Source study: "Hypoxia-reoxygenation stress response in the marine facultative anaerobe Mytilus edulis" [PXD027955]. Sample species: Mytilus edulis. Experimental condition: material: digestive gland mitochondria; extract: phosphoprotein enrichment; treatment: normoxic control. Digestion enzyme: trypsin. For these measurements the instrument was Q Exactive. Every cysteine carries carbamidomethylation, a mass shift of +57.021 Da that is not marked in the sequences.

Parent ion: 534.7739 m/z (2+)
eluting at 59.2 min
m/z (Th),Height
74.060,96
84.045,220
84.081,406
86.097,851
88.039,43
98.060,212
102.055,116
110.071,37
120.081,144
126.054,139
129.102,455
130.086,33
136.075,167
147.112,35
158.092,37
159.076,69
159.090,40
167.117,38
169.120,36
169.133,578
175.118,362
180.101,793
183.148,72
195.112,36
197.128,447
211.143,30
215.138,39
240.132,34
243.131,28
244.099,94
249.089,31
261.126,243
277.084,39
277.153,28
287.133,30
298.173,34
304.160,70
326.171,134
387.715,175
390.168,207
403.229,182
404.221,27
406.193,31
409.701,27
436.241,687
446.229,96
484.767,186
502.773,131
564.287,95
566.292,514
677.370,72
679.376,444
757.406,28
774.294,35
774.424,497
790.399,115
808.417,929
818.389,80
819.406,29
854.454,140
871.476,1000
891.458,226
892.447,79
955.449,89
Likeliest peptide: LM(+15.99)ELYVER
Posterior probability: 99%
Mods: oxidation on M2 | Mass error: +1.0 ppm | Cleavages seen: 7 of 7 | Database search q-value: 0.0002 | Neutral mass: 1067.533 Da
Explained peaks: imm. E-H2O 84.045, imm. L/I 86.097, imm. E 102.055, imm. Y 136.075, y1-NH3 158.092, y1 175.118, b2-CH4SO 197.128, b2 261.126, y2-NH3 287.133, y2 304.160, b3-CH4SO 326.171, b3 390.168, y3 403.229, internal-ELY 406.193, parent-CH4SO^2+ 502.773, y4 566.292, y5 679.376, y6-H2O 790.399, y6 808.417, y7-CH4SO 891.458, y7 955.449